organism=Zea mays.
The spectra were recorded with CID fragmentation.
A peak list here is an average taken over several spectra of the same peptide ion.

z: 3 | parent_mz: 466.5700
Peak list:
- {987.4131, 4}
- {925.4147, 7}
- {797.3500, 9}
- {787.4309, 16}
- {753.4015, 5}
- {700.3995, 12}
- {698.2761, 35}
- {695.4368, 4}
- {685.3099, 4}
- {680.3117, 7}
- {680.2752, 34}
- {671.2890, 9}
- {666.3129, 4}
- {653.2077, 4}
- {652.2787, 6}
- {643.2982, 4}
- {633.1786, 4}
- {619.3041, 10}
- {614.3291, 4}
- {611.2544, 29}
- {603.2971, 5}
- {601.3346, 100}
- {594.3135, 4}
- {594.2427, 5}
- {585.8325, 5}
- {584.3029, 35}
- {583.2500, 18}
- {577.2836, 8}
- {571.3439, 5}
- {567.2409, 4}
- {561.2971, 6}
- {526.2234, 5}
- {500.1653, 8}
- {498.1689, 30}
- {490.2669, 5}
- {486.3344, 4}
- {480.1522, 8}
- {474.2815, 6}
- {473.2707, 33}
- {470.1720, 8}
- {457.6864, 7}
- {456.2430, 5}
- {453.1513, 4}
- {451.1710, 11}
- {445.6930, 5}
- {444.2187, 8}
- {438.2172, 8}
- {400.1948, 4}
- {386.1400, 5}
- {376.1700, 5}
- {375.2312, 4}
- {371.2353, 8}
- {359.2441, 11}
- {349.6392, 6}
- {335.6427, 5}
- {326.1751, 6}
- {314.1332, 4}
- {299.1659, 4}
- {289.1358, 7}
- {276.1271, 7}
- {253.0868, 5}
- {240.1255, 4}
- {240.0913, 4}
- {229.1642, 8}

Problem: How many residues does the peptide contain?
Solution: A total of 13 residues.

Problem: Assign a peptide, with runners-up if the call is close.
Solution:
1. HN(+0.98)MGGLSVQNALR: 99%

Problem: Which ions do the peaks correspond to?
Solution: 601.3346 = y5 | 584.3029 = y5-NH3 | 698.2761 = b7 | 680.2752 = b7-H2O | 473.2707 = y4 | 498.1689 = b5 | 611.2544 = b6 | 583.2500 = a6 | 787.4309 = y7 | 700.3995 = y6 | 359.2441 = y3 | 797.3500 = b8 | 470.1720 = a5 | 480.1522 = b5-H2O | 925.4147 = b9 | 349.6392 = b7^2 | 474.2815 = y4 iso1 | 594.2427 = b6-NH3 | 253.0868 = b2 | 603.2971 = b12-H2O^2 | 456.2430 = y4-NH3 | 299.1659 = internal-NAL

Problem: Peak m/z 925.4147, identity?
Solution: m/z 925.4147 corresponds to b9, i.e. the first 9 residues (HNMGGLSVQ), charge 1+.

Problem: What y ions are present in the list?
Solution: y3, y4, y5, y6 and y7.